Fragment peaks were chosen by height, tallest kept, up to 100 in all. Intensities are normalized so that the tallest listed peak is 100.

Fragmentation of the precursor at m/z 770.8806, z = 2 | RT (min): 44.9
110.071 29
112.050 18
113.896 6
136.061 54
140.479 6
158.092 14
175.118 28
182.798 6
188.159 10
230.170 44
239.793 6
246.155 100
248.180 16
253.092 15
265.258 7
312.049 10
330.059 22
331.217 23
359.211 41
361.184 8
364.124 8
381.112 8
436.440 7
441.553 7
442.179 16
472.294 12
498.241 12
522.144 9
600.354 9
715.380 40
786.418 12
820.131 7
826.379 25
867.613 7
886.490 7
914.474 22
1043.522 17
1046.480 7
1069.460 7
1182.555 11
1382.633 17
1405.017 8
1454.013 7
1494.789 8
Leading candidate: [+229.1629]-ELQDAQEHDAR (confidence 0.99)
Modifications: a TMT 6/10/11-plex tag on the N-terminus
Elemental formula: C60[13C]4H102N19[15N]O24
Monoisotopic mass: 1539.7480 Da
Backbone bonds with an ion: 10 of 10
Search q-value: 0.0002
Taxon: Homo sapiens
Measured neutral mass: 1539.747 Da
Stretches of unproven order: none
Peaks accounted for:
imm(H) 110.071
y1-NH3 158.092
y1 175.118
intact tag 230.170
y2 246.155
internal HD 253.092
a1 331.217
b1 359.211
y3 361.184
b2 472.294
y4 498.241
b3 600.354
b4 715.380
b5 786.418
y7 826.379
b6 914.474
b7 1043.522
y9 1069.460
y10 1182.555

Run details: The sample derives from Homo sapiens. Recorded for this sample: strain: MIA PaCa-2; material: cells. The proteins were cleaved with trypsin. What were the spectra measured on? Q Exactive.